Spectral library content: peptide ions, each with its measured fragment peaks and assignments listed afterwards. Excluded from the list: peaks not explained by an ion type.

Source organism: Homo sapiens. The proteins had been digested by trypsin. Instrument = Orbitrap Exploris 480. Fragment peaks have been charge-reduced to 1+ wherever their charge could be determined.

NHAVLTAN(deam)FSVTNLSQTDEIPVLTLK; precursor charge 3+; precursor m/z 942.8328
197.13  156 (internal-PV);
216.10  289 (internal-TN);
235.08  125 (b2-NH3);
235.11  117 (internal-FS);
252.11  453 (b2);
260.20  135 (y2);
323.15  404 (b3);
361.24  279 (y3);
422.21  434 (b4);
474.33  216 (y4);
535.30  269 (b5);
636.35  143 (b6);
670.45  999 (y6);
689.37  198 (b7-H2O);
707.38  153 (b7);
783.54  148 (y7);
822.41  143 (b8);
969.48  167 (b9);
1027.60  228 (y9);
1038.50  135 (b10-H2O);
1056.51  124 (b10);
1128.65  302 (y10);
1129.66  328 (y10 isotope);
1343.74  326 (y12);
1344.75  433 (y12 isotope)
Confidence: high

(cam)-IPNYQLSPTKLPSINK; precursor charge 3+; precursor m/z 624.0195
261.16  279 (y2);
375.17  190 (internal-PNY);
503.22  202 (internal-PNYQ);
558.33  578 (y5);
567.32  259 (y15³⁺);
616.31  113 (internal-PNYQL);
671.41  155 (y6);
673.33  120 (b5);
801.94  139 (y14²⁺);
850.47  999 (y15²⁺);
997.61  272 (y9);
1084.64  219 (y10)
Confidence: fairly high